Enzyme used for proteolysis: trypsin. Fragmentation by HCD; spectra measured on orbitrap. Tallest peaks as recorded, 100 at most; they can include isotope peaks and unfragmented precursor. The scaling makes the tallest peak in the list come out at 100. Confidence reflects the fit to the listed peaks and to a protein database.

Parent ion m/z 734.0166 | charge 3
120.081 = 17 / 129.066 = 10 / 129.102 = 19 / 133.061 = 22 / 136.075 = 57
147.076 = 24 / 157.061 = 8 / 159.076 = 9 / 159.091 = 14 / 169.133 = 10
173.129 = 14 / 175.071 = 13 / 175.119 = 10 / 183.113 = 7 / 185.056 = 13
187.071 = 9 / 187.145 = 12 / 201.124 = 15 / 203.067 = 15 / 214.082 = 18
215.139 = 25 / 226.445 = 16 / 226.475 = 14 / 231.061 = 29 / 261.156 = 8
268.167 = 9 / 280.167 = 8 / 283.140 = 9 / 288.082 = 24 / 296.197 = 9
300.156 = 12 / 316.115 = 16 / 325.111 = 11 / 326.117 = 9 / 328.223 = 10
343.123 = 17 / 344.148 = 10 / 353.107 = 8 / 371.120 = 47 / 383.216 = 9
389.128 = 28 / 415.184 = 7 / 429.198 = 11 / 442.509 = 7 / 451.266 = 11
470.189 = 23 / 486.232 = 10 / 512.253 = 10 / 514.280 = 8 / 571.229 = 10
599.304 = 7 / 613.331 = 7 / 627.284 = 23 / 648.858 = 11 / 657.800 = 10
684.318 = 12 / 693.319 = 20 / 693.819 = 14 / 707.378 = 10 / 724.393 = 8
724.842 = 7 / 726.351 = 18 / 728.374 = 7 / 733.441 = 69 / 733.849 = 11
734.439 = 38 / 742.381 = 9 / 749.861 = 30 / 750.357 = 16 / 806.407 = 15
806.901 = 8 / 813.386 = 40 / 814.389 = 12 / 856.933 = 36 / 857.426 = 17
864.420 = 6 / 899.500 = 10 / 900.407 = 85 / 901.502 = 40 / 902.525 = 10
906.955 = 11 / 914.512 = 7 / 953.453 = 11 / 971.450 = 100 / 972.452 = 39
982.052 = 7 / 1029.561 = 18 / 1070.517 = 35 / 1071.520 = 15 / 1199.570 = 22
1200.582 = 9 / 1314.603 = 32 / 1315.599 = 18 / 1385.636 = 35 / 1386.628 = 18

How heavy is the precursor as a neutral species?
In daltons, 2199.028, from (m/z − 1.00728) × 3.

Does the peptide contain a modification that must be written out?
Nope.

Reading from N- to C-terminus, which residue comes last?
Arginine, R.

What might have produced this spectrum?
DDGTVTLLADEVASSVDEHAR
Reliability: 99%

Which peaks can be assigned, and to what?
147.076 SS-CO internal
157.061 SS-H2O internal
159.076 GT internal
173.129 TV-CO internal
175.071 SS internal
175.119 y1
183.113 TV-H2O internal
187.071 AD internal
187.145 TL-CO internal
201.124 TV internal
203.067 a2
215.139 TL internal
231.061 b2
288.082 b3
300.156 LAD internal
316.115 ADE internal
328.223 TLL internal
344.148 DEV internal
371.120 b4-H2O
383.216 y3
389.128 b4
415.184 ADEV internal
429.198 LADE internal
470.189 b5-H2O
486.232 y9 2+
512.253 y4
571.229 b6-H2O
627.284 y5
657.800 y12 2+
684.318 b7-H2O
693.319 y13 2+
693.819 y13 2+ M+1
726.351 y6
749.861 y14 2+
750.357 y14 2+ M+1
806.407 y15 2+
813.386 y7
814.389 y7 M+1
856.933 y16 2+
900.407 y8
953.453 y9-H2O
971.450 y9
972.452 y9 M+1
1070.517 y10
1071.520 y10 M+1
1199.570 y11
1200.582 y11 M+1
1314.603 y12
1315.599 y12 M+1
1385.636 y13
1386.628 y13 M+1

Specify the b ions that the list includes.
b2, b3 and b4.

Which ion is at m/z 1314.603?
The ion at m/z 1314.603 is y12, corresponding to the last 12 residues (DEVASSVDEHAR), charge 1+.

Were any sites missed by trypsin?
None present.